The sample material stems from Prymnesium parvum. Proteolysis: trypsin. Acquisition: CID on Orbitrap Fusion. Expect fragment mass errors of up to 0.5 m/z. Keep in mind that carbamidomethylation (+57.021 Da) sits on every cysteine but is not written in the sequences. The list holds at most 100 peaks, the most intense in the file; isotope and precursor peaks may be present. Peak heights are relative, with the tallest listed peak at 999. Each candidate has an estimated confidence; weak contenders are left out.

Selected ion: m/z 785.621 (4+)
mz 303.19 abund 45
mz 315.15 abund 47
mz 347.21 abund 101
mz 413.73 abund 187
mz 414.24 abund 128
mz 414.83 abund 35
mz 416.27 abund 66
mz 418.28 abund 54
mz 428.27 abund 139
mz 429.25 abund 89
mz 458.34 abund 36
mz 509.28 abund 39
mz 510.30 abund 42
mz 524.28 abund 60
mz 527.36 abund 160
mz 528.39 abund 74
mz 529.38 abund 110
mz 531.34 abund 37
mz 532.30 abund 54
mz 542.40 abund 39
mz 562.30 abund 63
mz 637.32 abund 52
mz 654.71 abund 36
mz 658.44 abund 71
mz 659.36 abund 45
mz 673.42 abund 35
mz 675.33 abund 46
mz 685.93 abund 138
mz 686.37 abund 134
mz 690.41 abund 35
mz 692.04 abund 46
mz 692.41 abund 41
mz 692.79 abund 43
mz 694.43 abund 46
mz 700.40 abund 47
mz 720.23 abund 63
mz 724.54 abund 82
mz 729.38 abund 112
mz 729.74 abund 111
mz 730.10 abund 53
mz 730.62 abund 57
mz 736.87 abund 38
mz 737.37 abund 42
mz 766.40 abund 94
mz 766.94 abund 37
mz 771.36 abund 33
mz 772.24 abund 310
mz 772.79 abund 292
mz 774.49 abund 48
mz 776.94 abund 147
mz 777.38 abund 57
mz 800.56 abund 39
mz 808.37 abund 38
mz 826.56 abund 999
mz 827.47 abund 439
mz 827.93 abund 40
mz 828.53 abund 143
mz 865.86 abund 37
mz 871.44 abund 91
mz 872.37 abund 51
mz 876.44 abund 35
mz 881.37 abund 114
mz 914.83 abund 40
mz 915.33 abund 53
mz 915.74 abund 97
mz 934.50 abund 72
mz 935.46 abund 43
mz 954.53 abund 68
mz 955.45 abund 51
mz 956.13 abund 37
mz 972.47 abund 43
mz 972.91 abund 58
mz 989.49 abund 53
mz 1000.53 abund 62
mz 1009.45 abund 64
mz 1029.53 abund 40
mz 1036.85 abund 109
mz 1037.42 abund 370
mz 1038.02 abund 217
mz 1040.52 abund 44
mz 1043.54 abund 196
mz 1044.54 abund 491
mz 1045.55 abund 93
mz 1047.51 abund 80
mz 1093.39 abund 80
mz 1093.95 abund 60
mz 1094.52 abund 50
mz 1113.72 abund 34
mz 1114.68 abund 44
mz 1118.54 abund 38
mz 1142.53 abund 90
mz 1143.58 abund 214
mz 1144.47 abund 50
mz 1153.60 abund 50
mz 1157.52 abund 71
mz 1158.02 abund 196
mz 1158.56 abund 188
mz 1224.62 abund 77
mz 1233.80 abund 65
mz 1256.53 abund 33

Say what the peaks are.
- 303.19: y_2
- 413.73: y_7^2+
- 416.27: y_3
- 529.38: y_4
- 658.44: y_5
- 729.38: b_7 or y_6
- 772.79: b_15^2+
- 826.56: y_7
- 827.47: y_7 13C
- 871.44: b_25^3+
- 1037.42: b_20^2+
- 1142.53: y_21^2+

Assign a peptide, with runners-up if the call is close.
ANDADNKKDDDGNGLADVDELQPAELLQR, 99%

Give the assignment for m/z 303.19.
The peak at m/z 303.19 comes from y_2, that is, the last 2 residues (QR), charge 1+.

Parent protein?
Uncharacterized protein (AB1Y20_009366, A0AB34K5G8), residues 129 to 157.

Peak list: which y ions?
y2, y3, y4, y5, y7 and y21.